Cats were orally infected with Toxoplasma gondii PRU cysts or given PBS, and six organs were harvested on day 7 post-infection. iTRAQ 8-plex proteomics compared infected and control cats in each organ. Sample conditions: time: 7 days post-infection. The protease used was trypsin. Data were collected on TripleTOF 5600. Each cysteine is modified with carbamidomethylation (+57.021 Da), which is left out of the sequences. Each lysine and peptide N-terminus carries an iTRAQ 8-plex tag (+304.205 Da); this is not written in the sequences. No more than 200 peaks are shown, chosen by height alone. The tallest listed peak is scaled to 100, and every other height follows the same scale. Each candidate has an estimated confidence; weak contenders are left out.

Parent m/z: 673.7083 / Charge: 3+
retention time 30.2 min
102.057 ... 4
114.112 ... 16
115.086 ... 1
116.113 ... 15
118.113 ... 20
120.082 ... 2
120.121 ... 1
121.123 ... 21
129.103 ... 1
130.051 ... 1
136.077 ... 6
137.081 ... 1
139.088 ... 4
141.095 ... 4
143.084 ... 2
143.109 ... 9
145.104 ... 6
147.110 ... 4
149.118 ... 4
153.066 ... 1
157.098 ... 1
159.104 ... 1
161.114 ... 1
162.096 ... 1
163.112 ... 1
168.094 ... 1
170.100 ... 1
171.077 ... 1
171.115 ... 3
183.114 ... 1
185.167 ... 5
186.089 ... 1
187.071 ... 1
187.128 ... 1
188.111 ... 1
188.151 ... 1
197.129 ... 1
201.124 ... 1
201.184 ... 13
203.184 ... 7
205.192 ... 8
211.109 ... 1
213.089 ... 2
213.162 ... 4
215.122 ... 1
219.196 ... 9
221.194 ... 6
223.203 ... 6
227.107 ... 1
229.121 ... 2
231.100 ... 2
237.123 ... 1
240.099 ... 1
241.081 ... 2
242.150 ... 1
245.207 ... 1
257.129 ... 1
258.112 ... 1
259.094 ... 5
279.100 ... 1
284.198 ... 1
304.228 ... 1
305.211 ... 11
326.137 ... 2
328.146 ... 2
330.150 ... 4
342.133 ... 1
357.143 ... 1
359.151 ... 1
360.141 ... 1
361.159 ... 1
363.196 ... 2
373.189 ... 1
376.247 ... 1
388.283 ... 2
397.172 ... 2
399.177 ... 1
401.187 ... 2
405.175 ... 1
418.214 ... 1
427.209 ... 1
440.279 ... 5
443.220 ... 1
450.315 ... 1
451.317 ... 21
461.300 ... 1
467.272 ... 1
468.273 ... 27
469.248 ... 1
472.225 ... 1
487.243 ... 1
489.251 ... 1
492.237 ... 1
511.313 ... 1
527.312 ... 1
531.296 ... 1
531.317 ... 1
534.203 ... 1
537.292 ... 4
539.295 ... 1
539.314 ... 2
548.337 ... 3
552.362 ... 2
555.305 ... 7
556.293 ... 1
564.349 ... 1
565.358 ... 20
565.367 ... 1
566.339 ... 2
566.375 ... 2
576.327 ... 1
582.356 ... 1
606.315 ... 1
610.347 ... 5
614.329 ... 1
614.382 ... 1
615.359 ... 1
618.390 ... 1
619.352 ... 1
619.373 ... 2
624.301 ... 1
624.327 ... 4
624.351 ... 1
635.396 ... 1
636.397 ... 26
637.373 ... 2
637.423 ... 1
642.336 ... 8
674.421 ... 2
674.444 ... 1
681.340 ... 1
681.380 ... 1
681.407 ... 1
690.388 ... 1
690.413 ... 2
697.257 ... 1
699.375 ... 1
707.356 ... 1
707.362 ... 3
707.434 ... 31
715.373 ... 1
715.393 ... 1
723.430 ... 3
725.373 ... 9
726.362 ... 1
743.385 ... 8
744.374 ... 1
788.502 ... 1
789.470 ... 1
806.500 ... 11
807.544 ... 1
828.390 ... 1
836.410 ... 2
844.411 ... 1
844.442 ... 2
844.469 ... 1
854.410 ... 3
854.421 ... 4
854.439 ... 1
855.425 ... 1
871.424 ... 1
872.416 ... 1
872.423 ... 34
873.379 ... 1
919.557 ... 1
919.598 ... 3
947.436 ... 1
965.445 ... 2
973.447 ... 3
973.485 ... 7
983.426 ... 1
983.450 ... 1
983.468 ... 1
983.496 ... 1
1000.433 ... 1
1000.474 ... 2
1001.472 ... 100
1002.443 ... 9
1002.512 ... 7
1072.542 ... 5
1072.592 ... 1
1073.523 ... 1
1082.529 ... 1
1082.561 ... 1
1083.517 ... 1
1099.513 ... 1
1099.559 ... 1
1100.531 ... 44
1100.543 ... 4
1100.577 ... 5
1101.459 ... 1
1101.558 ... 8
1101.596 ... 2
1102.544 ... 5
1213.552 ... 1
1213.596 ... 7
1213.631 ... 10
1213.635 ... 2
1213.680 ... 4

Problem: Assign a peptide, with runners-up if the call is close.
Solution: YSSTEEVLVAANK, probability 99%

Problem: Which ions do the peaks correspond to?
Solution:
mz,ion
1001.472,b(6)
872.423,b(5)
707.434,y(4)
468.273,b(1)
636.397,y(3)
121.123,reporter ion
451.317,y(1)
565.358,y(2)
118.113,reporter ion
114.112,reporter ion
116.113,reporter ion
806.500,y(5)
305.211,whole tag
1213.631,b(8)
725.373,b(4)-18
743.385,b(4)
642.336,b(3)
555.305,b(2)
136.077,imm(Y)
1072.542,a(7)
259.094,int. EE
440.279,a(1)
624.327,b(3)-18
1100.543,b(7)
537.292,b(2)-18
854.421,b(5)-18
548.337,y(2)-17
919.598,y(6)
690.413,y(4)-17
241.081,int. EE-18
619.373,y(3)-17
360.141,int. TEE
983.450,b(6)-18
1082.529,b(7)-18
527.312,a(2)
284.198,int. LVA
715.393,a(4)
789.470,y(5)-17
120.121,reporter ion
618.390,y(3)-18
242.150,int. VAA
137.081,imm(Y) iso1
855.425,b(5)-18 iso1